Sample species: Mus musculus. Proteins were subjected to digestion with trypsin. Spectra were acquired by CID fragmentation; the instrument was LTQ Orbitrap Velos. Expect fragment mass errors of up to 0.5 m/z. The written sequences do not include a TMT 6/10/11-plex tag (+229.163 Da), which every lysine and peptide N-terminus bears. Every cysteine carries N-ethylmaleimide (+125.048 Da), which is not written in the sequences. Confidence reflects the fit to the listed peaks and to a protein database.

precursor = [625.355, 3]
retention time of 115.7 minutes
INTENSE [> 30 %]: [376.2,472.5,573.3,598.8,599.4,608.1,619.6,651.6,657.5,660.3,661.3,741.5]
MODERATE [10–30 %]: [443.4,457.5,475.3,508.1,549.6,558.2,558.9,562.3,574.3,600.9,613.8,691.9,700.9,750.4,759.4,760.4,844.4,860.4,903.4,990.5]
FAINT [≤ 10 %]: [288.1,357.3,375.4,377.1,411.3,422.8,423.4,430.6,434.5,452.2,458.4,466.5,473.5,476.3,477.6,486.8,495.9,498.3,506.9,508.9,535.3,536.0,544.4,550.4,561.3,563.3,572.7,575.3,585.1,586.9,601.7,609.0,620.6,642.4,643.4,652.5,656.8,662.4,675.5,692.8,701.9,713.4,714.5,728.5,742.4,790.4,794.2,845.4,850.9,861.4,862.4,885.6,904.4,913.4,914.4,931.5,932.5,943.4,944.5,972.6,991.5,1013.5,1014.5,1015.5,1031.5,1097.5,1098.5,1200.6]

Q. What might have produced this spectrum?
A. ILQEMVATVSPGMIR, 99%

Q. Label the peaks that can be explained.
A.
288.1: y2
457.5: y9-H2O++
466.5: y9++
472.5: b6++
508.1: b7++
549.6: b8-H2O++
558.2: b8++
573.3: y5
574.3: y5 isotope
598.8: b9-H2O++
608.1: b9++
619.6: precursor-H2O+++
651.6: b10++
660.3: y6
661.3: y6 isotope
700.9: y13-H2O++
713.4: b4
714.5: b4 isotope
759.4: y7
844.4: b5
845.4: b5 isotope
860.4: y8
861.4: y8 isotope
931.5: y9
932.5: y9 isotope
943.4: b6
944.5: b6 isotope
1014.5: b7

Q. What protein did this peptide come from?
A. Glycerol-3-phosphate acyltransferase 1, mitochondrial (Gpam, Q61586), residues 173 to 187.

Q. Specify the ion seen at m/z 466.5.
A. The ion at m/z 466.5 is y9++, corresponding to the last 9 residues (ATVSPGMIR), charge 2+.